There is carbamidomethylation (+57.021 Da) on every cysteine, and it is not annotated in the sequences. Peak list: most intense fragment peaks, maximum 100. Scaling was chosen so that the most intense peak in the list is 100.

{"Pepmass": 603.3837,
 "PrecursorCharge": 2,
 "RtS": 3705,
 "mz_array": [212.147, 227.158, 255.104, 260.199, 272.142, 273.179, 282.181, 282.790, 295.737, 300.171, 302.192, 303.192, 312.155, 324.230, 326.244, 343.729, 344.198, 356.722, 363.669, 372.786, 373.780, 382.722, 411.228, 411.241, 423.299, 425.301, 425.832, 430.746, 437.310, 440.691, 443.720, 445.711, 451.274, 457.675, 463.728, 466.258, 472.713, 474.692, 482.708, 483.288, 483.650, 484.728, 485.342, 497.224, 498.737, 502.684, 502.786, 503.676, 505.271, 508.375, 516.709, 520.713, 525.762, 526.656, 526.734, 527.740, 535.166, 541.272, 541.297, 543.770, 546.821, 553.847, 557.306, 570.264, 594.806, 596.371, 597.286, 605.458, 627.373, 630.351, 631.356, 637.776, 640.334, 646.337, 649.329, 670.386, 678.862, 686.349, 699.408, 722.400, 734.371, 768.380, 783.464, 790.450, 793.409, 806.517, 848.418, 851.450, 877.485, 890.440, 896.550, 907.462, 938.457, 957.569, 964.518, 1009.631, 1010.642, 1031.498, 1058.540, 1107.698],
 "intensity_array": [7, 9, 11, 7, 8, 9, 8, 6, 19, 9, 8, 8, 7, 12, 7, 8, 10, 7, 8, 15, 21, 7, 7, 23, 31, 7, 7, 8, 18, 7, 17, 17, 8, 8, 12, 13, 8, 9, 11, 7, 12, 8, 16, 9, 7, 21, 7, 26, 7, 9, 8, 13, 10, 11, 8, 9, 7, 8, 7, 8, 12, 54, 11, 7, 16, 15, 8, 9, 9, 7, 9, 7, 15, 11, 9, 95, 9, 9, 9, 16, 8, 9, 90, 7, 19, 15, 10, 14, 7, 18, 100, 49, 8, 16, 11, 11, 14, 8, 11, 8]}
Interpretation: VPILLIQQPGK
Estimated confidence: 99%
PTMs: none; Theoretical neutral mass: 1204.7543 Da; Error: -1.2 ppm; Matched intensity: 31%; Bond coverage: 6 of 10; Protein: POP1 homolog, ribonuclease P/MRP subunit (POP1, E1BF14); Location: 594-604
Peak annotations:
423.299 b4
437.310 int(PILL)
483.288 int(LIQQ)
553.847 y10++
557.306 y5
670.386 y6
783.464 y7
896.550 y8
1009.631 y9
1010.642 y9 iso1

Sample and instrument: The material is from Bos taurus. Embryo pools lysed, reduced, alkylated and Trypsin/LysC digested with PreOmics iST kit; one embryo-equivalent (~300 ng) on Aurora C18 nanoLC column, 120 min gradient, timsTOF Pro DDA-PASEF; spectral counting quantification. The protease here was trypsin. What were the spectra measured on? timsTOF Pro.